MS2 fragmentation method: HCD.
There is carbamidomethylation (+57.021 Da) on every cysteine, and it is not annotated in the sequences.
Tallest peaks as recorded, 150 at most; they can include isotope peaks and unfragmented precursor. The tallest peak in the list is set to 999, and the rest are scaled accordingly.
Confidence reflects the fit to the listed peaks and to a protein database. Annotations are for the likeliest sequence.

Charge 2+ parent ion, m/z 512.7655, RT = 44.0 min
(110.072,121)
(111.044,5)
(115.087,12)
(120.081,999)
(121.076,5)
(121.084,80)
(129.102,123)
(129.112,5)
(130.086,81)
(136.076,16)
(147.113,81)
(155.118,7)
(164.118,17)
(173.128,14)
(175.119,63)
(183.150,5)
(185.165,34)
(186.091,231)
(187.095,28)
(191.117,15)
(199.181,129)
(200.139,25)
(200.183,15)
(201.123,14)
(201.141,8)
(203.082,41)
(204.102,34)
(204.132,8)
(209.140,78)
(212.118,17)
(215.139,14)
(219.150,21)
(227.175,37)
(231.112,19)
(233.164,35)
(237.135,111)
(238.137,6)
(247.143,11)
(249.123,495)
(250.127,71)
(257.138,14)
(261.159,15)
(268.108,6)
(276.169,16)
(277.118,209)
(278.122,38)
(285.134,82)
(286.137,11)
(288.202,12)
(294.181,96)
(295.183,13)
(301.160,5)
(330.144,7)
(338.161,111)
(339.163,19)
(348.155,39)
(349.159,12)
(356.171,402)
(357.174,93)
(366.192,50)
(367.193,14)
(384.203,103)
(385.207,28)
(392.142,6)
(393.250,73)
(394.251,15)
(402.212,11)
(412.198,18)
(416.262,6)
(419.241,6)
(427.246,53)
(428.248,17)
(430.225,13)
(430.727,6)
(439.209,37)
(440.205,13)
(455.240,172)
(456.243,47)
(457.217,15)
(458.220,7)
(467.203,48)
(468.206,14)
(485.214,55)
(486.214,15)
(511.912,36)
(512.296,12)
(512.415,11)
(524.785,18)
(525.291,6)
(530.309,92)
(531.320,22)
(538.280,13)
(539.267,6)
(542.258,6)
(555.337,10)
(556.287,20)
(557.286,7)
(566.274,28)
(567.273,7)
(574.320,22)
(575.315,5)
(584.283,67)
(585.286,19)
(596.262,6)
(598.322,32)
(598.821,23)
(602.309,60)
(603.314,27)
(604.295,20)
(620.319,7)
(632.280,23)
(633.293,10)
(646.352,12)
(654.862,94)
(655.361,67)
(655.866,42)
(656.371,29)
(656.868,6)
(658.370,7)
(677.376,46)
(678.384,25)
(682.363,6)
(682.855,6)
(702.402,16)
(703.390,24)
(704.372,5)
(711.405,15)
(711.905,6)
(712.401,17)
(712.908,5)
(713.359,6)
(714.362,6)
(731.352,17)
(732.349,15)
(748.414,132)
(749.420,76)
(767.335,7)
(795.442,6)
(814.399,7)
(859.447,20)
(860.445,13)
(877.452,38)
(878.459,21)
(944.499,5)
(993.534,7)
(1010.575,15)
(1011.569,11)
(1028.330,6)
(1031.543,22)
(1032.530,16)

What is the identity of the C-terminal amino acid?
That is lysine (K).

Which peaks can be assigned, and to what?
y1 +K = 147.11; y2 +F = 294.18; y3 +V = 393.25; y4 +H = 530.31; y5 +F = 677.38; y6 +A = 748.41; y7 +E = 877.45; b2 +FE = 277.12; b3 +A = 348.16; b5 +FH = 632.28; b6 +V = 731.35; y1-H2O = 129.10; y1-NH3 = 130.09; y2-H2O = 276.17; y4-H2O = 512.30; y7-H2O = 859.45; y7-H2O²⁺ = 430.23; b3-H2O = 330.14; a2 = 249.12; int. HV-CO = 209.14; int. VF-CO = 219.15; int. HV = 237.14; int. VF = 247.14; int. FH-CO = 257.14; int. FH = 285.13; int. AFH = 356.17; int. FHV = 384.20; int. AFHV = 455.24; int. EAFH = 485.21; Imm-H = 110.07; Imm-F = 120.08; Imm-F M+1 = 121.08; int. HV M+1 = 238.14; a2 M+1 = 250.13; b2 M+1 = 278.12; int. FH M+1 = 286.14; y2 M+1 = 295.18; b3 M+1 = 349.16; int. AFH M+1 = 357.17; int. FHV M+1 = 385.21; y3 M+1 = 394.25; y7-H2O²⁺ M+1 = 430.73; int. AFHV M+1 = 456.24; int. EAFH M+1 = 486.21; y5 M+1 = 678.38; b6 M+1 = 732.35; y6 M+1 = 749.42; y7-H2O M+1 = 860.45; y7 M+1 = 878.46

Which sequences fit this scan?
FEAFHVFK
P(correct): 99%

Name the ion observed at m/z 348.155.
m/z: 348.155 | Ion: b3 | Description: the first 3 residues (FEA), charge 1+